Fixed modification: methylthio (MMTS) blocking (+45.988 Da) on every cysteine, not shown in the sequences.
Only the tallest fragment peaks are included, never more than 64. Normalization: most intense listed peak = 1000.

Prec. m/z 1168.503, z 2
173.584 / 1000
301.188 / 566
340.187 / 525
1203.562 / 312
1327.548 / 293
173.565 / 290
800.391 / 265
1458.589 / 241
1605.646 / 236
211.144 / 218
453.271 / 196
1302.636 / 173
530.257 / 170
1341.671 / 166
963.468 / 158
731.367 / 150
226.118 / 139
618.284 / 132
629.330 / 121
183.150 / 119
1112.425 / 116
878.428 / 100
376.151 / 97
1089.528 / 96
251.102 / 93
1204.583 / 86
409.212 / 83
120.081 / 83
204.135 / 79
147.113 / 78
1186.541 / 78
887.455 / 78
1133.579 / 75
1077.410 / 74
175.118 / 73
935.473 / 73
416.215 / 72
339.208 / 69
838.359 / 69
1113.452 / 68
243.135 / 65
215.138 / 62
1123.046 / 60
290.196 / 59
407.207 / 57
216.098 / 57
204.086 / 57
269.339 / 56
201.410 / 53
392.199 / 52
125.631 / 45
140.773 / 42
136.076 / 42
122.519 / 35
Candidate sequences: {"DYPLELFMSQCYGNVNDPGK": "firm"}
PTMs: only the fixed ones; Chemical formula: C102H150N24O33S3; Monoisotopic mass: 2334.9959 Da; Share of listed intensity explained: 48%; Bond coverage: 13 of 19; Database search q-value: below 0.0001; Order taken from the database: D1-P3, L4-E5, S9-C11, G13-N14
Assigned peaks: 301.188 -> y3 | 340.187 -> int(PLE) | 1327.548 -> y12 | 800.391 -> y8 | 1458.589 -> y13 | 1605.646 -> y14 | 453.271 -> int(PLEL) | 530.257 -> y5 | 963.468 -> y9 | 731.367 -> b6 | 618.284 -> b5 | 629.330 -> y6 | 878.428 -> b7 | 376.151 -> b3 | 251.102 -> a2 | 120.081 -> Imm-F | 204.135 -> y2 | 147.113 -> y1 | 416.215 -> y4 | 392.199 -> int(LFM) | 136.076 -> Imm-Y

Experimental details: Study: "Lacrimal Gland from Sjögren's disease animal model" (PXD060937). This sample is of Mus musculus origin. Sample details: material: lacrimal gland; strain: BALB/c; health: healthy control; time: 38 weeks of age; extract: urea lysate, S-Trap tryptic digest. Digestion protease: trypsin. Mass spectrometer Orbitrap Fusion ETD, fragmentation HCD.